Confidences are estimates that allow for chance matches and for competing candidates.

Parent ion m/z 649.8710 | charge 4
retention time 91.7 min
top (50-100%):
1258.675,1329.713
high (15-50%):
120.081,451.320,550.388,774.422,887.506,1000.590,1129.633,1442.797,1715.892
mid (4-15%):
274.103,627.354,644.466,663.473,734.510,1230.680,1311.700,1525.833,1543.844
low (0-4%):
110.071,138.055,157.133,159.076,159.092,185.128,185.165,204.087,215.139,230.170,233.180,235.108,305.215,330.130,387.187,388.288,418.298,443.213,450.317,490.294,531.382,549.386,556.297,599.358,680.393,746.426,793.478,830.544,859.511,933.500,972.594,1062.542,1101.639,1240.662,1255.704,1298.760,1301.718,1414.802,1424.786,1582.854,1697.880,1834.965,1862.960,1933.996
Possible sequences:
#1 (+304.21)-GQHFILEEAITGDFALVK(+304.21) (prob. 0.99)
PTMs: a TMTpro tag on the N-terminus and a TMTpro tag on K18
Formula: C108[13C]14H192N24[15N]4O33
Precursor mass error: -0.3 ppm
Matched intensity: 93%
Bond coverage: 15 of 17
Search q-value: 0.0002
Source protein: Succinyl-CoA:3-ketoacid coenzyme A transferase 1, mitochondrial (Oxct1, B2GV06)
Position in protein: 194-211
Residues whose order the peaks leave open: G1-Q2, G12-D13
Fragment annotation: 451.320: y1 +K(+304.21); 550.388: y2 +V; 663.473: y3 +L; 734.510: y4 +A; 490.294: b2 +(+304.21)-GQ; 627.354: b3 +H; 774.422: b4 +F; 887.506: b5 +I; 1000.590: b6 +L; 1129.633: b7 +E; 1258.675: b8 +E; 1329.713: b9 +A; 1442.797: b10 +I; 1543.844: b11 +T; 1715.892: b13 +GD; 1862.960: b14 +F; 1933.996: b15 +A; 1240.662: b8-18; 1311.700: b9-18; 1424.786: b10-18; 1525.833: b11-18; 1582.854: b12-18; 1697.880: b13-18; 599.358: a3; 746.426: a4; 859.511: a5; 972.594: a6; 1101.639: a7; 1230.680: a8; 1301.718: a9; 1414.802: a10; 1834.965: a14; 157.133: internal AI-28; 159.076: internal TG; 185.128: internal AI; 215.139: internal IT; 274.103: internal TGD; 330.130: internal EEA; 387.187: internal ITGD; 443.213: internal LEEA; 110.071: immonium H; 120.081: immonium F; 305.215: tag ion

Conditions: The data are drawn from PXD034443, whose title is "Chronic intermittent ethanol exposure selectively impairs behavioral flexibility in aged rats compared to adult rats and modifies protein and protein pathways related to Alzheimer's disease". The analysed material came from Rattus norvegicus. Sample conditions: material: hippocampus; time: aged (70 weeks old at start); tmt mix: ethanol gavage and water gavage rats; fraction: 4. The digestion used trypsin. The mass spectrometer was Q Exactive HF.